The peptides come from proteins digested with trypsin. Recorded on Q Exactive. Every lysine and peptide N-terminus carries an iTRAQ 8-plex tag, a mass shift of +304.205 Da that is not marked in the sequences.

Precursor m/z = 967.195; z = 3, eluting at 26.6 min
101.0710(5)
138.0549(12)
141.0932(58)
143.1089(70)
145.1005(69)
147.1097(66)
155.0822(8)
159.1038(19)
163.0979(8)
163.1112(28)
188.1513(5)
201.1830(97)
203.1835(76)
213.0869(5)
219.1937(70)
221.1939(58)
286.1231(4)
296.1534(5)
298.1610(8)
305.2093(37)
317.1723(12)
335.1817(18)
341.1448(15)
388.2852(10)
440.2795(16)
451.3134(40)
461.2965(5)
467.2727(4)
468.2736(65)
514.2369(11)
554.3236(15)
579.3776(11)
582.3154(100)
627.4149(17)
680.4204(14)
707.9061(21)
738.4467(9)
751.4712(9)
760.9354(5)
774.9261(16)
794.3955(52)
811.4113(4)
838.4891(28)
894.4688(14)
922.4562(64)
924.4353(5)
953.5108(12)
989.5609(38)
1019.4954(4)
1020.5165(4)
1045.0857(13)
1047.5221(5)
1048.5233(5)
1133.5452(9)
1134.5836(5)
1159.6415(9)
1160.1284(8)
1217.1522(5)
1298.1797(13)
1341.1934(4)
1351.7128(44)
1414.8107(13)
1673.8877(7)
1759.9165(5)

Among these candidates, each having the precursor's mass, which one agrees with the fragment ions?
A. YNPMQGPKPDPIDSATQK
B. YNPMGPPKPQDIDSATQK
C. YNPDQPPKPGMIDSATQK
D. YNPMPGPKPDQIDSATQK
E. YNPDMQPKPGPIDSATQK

C, that is, YNPDQPPKPGMIDSATQK. Matched fragment ions of the b and y series: 9 for A, 9 for B, 15 for C, 9 for D and 10 for E.

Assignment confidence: very strong, 99%
Peak assignments:
451.3134 → y1+
579.3776 → y2+
680.4204 → y3+
751.4712 → y4+
838.4891 → y5+
953.5108 → y6+
1351.7128 → y10+
989.5609 → y13++
1159.6415 → y16++
468.2736 → b1+
582.3154 → b2+
794.3955 → b4+
922.4562 → b5+
1019.4954 → b6+
774.9261 → b8++
1045.0857 → y14-NH3++
440.2795 → a1+
554.3236 → a2+
286.1231 → PGM internal
341.1448 → PDQ internal
101.0710 → Q immonium
305.2093 → tag ion